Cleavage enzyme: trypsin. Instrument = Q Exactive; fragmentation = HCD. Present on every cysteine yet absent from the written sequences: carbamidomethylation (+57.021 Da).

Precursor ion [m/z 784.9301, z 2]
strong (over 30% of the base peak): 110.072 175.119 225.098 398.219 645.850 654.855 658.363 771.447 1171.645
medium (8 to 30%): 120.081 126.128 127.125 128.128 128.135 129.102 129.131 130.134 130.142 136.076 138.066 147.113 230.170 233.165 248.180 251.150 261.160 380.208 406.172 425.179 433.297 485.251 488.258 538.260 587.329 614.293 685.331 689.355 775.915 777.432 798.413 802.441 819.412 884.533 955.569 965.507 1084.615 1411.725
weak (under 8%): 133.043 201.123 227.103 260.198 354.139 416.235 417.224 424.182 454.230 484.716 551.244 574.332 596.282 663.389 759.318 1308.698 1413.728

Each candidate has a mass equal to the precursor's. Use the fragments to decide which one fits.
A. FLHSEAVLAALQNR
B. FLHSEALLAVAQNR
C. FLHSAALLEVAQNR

Option B, FLHSEALLAVAQNR. Matched b and y ions: 13 for A, 18 for B and 11 for C.

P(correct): 99%
Explained peaks:
mz,ion
110.072,immonium H
120.081,immonium F
175.119,y1
225.098,internal HS
233.165,a2
251.150,internal LH
261.160,b2
354.139,internal HSE
380.208,b3-H2O
398.219,b3
417.224,y3
425.179,internal HSEA
485.251,b4
488.258,y4
587.329,y5
596.282,b5-H2O
614.293,b5
645.850,y12-H2O++
654.855,y12++
658.363,y6
685.331,b6
689.355,b13-NH3++
771.447,y7
798.413,b7
884.533,y8
955.569,y9
1084.615,y10
1171.645,y11
1308.698,y12